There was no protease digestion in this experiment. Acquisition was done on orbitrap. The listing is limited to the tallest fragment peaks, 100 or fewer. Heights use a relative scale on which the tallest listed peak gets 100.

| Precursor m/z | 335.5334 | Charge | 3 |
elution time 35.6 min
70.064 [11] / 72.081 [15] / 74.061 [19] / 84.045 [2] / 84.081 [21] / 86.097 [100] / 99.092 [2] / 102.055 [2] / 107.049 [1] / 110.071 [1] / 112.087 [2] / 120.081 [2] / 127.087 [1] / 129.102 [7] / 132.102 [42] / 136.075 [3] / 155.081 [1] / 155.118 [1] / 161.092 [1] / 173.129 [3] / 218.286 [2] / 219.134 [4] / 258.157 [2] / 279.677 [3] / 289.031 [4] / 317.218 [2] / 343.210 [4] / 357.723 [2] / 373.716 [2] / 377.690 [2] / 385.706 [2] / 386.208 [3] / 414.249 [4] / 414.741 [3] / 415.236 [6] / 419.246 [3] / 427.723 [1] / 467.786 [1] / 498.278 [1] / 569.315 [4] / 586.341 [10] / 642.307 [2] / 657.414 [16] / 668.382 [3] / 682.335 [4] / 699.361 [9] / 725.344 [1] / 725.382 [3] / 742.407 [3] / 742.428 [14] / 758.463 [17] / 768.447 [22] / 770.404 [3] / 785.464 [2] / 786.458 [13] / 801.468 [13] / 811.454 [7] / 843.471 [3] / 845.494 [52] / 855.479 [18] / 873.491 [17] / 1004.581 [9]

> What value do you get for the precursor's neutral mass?
It comes to 1003.578 Da, via (m/z − 1.00728) × 3.

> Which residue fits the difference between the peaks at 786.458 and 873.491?
A gap of 87.033 fits serine (S), residue mass 87.032.

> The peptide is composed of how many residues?
Residues: 9.

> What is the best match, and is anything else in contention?
RTRTAVTSL (high, 99%)

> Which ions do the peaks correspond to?
86.097: immonium L/I | 845.494: a8+ | 132.102: y1+ | 768.447: b7-H2O+ | 74.061: immonium T | 855.479: b8-H2O+ | 873.491: b8+ | 758.463: a7+ | 72.081: immonium V | 786.458: b7+ | 586.341: b5+ | 1004.581: precursor+ | 569.315: b5-NH3+ | 219.134: y2+ | 343.210: b6++ | 419.246: y4+ | 668.382: b6-NH3+ | 112.087: immonium R-NH3 | 258.157: b2+ | 498.278: b4-NH3+

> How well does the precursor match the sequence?
The m/z calculates to 335.5331, so the error is +0.9 ppm.

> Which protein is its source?
Large ribosomal subunit protein bL27m (MRPL27, Q9P0M9), residues 9 to 17.

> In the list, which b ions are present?
b2, b5, b6, b7 and b8.

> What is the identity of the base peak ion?
m/z 86.097 is assigned as immonium L/I, that is, the immonium ion of leucine or isoleucine.